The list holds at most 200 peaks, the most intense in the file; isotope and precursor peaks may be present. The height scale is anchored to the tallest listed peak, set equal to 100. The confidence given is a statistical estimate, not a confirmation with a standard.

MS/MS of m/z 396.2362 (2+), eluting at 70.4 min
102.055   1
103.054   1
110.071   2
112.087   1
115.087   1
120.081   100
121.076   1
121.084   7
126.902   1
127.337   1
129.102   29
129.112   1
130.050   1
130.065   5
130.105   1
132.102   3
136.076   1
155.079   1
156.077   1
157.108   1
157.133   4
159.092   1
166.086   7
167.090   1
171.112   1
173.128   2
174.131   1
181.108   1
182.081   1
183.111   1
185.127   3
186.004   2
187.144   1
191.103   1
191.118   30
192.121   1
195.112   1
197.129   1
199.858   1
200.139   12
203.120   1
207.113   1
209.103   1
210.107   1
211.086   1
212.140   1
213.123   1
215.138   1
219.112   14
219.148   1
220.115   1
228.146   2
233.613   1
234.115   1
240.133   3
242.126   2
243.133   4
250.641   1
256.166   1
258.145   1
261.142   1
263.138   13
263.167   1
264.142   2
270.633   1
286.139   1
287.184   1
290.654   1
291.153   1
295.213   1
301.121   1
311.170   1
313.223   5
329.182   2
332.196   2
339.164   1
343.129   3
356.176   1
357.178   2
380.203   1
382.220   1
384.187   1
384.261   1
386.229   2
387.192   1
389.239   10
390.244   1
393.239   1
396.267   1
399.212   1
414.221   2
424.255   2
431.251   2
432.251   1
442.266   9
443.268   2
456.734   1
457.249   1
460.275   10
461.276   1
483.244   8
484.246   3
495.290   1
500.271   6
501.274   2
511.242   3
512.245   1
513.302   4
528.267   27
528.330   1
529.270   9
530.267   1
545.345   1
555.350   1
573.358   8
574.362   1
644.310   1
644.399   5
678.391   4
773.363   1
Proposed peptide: FALAKEL
Probability correct: 98%
Modifications: none | Precursor mass error: -1.3 ppm | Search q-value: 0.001
Ions assigned: 102.055 is imm E; 120.081 is imm F; 121.084 is imm F iso1; 132.102 is y1; 157.133 is int(AL-CO); 185.127 is int(AL); 191.118 is a2; 192.121 is a2 iso1; 200.139 is int(AK); 219.112 is b2; 220.115 is b2 iso1; 240.133 is int(KE-H2O); 243.133 is y2-H2O; 256.166 is int(ALA); 258.145 is int(KE); 261.142 is y2; 287.184 is y5 2+; 311.170 is int(AKE-H2O); 313.223 is int(LAK); 329.182 is int(AKE); 332.196 is b3; 384.261 is int(ALAK); 389.239 is y3; 390.244 is y3 iso1; 442.266 is y4-H2O; 443.268 is y4-H2O iso1; 460.275 is y4; 461.276 is y4 iso1; 555.350 is y5-H2O; 573.358 is y5; 574.362 is y5 iso1; 644.399 is y6

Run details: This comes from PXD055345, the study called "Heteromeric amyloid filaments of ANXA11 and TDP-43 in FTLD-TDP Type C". The origin of the sample is Homo sapiens. Sample details: material: prefrontal cortex, sarkosyl-insoluble filament extract; clinical group: FTLD-TDP type C; extract: sarkosyl-insoluble, chymotrypsin digest; fraction: 2. Peptides were produced with chymotrypsin as the protease. Fragmentation was carried out by HCD, with Q Exactive Plus as the instrument.